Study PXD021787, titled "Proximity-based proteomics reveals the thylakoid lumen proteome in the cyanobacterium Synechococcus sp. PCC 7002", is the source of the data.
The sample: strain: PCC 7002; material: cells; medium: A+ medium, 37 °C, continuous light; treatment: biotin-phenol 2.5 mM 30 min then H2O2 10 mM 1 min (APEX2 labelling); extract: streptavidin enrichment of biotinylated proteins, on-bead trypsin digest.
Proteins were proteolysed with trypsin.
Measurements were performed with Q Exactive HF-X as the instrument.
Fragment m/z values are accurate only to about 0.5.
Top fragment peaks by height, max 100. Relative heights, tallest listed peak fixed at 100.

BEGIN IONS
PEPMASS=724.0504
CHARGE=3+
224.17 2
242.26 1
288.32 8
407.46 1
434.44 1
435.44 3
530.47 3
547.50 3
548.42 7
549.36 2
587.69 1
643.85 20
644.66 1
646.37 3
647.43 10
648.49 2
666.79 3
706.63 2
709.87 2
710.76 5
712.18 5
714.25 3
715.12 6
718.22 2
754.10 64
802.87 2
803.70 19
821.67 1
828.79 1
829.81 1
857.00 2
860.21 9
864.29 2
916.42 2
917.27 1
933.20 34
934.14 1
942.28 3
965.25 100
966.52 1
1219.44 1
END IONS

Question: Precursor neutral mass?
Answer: The calculation (m/z − 1.00728) × 3 returns 2169.129 Da.

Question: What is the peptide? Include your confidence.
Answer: QLPILVSSSADGDQVKEDLR
Probability: 0.99

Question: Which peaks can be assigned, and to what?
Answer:
| m/z | ion |
|---|---|
| 288.32 | y2+ |
| 548.42 | b5-NH3+ |
| 549.36 | b5-NH3+ M+1 |
| 643.85 | y18+++ |
| 646.37 | b6-H2O+ |
| 647.43 | b6-NH3+ |
| 648.49 | b6-NH3+ M+1 |
| 666.79 | y12++ |
| 706.63 | b14++ |
| 710.76 | y13++ |
| 754.10 | y14++ |
| 803.70 | y15++ |
| 860.21 | y16++ |
| 933.20 | b18-H2O++ |
| 942.28 | b18++ |
| 965.25 | y18++ |

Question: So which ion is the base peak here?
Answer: m/z 965.25 is assigned as y18++, that is, the last 18 residues (PILVSSSADGDQVKEDLR), charge 2+.

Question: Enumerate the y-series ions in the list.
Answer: y2, y12, y13, y14, y15, y16 and y18.